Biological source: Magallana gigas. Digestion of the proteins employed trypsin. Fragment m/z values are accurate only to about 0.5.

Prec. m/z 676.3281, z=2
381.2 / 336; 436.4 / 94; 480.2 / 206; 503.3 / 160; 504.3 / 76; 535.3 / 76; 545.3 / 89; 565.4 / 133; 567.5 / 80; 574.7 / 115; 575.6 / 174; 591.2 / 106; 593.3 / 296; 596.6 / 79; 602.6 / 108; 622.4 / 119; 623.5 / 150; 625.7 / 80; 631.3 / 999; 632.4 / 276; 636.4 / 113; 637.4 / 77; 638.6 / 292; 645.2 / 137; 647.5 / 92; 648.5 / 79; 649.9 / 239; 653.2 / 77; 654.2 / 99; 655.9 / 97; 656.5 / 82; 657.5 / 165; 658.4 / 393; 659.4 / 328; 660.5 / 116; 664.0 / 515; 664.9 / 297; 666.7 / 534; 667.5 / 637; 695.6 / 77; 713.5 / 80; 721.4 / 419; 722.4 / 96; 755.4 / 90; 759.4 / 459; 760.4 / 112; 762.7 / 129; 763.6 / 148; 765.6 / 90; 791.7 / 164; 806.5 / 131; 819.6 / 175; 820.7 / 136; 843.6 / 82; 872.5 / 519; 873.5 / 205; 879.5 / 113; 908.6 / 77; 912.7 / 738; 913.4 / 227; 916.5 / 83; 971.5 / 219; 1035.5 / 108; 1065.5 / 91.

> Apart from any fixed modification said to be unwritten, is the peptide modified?
The answer is yes: carbamidomethylation on C1.

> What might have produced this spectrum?
C[+57.0215]GYVLQPDIMR [99%]

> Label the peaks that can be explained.
631.3 y5+
667.5 precursor-H2O++
872.5 y7+
759.4 y6+
721.4 b6+
381.2 b3+
593.3 b5+
632.4 y5+ 13C
971.5 y8+
480.2 b4+
873.5 y7+ 13C
760.4 y6+ 13C
722.4 b6+ 13C
596.6 y10++

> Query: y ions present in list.
y5, y6, y7, y8 and y10.

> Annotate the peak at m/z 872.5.
Ion: y7+. m/z: 872.5. Corresponds to the last 7 residues (LQPDIMR), charge 1+.

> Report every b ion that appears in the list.
b3, b4, b5 and b6.